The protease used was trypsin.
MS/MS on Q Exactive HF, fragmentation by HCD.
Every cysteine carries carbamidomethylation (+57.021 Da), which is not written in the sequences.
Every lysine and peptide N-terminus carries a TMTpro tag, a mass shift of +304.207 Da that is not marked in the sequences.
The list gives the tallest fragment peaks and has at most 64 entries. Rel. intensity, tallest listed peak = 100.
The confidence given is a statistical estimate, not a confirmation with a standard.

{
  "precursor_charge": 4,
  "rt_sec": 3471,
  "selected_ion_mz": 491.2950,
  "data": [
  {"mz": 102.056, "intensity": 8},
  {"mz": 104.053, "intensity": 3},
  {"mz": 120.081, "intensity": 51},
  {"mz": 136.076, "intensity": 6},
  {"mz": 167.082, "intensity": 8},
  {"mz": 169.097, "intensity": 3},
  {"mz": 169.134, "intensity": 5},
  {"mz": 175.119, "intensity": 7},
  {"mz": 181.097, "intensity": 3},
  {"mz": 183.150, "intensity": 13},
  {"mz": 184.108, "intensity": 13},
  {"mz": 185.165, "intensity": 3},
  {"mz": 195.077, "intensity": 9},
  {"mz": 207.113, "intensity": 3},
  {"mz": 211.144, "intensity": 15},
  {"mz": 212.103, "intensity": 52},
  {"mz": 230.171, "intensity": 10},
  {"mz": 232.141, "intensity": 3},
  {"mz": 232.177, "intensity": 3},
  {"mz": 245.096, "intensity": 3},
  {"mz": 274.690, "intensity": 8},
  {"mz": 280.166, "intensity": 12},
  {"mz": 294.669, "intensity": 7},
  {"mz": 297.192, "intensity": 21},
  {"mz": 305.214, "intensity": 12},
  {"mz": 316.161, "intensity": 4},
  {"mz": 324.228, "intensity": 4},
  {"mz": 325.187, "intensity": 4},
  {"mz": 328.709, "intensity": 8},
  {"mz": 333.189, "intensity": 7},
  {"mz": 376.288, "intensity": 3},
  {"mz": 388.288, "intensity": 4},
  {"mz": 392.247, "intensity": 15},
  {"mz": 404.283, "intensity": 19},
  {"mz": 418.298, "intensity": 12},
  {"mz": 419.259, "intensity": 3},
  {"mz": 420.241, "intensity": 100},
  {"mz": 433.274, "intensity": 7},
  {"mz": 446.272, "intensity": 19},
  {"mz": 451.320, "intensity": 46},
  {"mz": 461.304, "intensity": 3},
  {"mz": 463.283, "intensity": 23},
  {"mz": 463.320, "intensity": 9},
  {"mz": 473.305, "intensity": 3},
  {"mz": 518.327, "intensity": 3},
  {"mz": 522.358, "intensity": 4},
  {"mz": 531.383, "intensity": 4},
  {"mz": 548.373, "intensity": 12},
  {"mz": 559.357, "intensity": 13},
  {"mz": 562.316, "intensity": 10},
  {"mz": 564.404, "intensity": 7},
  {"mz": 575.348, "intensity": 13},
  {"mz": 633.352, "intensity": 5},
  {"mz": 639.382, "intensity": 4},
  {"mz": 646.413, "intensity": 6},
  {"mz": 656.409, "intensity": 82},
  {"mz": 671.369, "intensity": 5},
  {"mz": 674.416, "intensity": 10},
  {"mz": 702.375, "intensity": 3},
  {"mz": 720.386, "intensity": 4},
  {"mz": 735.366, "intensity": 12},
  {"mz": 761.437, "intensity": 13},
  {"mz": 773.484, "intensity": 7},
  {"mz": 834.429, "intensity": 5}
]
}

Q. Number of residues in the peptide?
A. 14 residues long.

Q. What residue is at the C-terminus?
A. Lysine, i.e. K.

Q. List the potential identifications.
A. GGVGVVIVNGEEPK
ID confidence: confident

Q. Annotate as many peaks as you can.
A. 656.41 is b5-H2O+, 451.32 is y1+, 575.35 is b4+, 305.21 is whole tag, 548.37 is y2+, 674.42 is b5+, 274.69 is y2++, 102.06 is imm. E, 773.48 is b6+, 419.26 is b2+, 518.33 is b3+

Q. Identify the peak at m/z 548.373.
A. That's y2+ at m/z 548.373, in other words the last 2 residues (PK), charge 1+.

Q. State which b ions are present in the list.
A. b2, b3, b4, b5 and b6.

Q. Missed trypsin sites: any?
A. Count: 0.

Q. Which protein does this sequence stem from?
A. Photosynthetic NDH subunit of subcomplex B 2, chloroplastic (PNSB2, Q94AQ8), residues 100 to 113 (other genes whose proteins hold it: 3).